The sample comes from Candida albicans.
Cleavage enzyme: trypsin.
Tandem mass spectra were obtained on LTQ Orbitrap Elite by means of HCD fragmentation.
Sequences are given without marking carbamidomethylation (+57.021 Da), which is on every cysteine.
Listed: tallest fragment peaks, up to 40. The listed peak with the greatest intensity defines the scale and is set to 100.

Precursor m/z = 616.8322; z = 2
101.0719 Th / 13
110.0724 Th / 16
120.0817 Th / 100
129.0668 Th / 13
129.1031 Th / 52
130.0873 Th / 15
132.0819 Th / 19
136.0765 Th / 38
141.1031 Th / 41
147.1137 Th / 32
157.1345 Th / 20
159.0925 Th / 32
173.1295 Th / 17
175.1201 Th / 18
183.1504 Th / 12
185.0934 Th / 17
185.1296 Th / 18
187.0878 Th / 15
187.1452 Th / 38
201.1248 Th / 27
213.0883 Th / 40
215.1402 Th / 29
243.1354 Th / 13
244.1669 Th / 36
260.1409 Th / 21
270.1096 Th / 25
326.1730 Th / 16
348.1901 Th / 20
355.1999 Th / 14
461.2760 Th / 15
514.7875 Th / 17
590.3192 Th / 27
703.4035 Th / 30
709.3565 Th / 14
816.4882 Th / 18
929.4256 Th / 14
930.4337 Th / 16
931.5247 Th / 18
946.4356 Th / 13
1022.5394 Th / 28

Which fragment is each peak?
120.0817	F immonium
129.1031	y1-H2O
147.1137	y1
703.4035	y6
590.3192	y5
270.1096	internal-GPD
348.1901	y3
931.5247	y8
816.4882	y7
514.7875	y9++
326.1730	internal-PDL
130.0873	y1-NH3
187.0878	b2-H2O
461.2760	y4

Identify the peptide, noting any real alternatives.
FGPDLIEINSK (0.99)

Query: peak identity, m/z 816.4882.
What appears at m/z 816.4882 is y7, namely the last 7 residues (LIEINSK), charge 1+.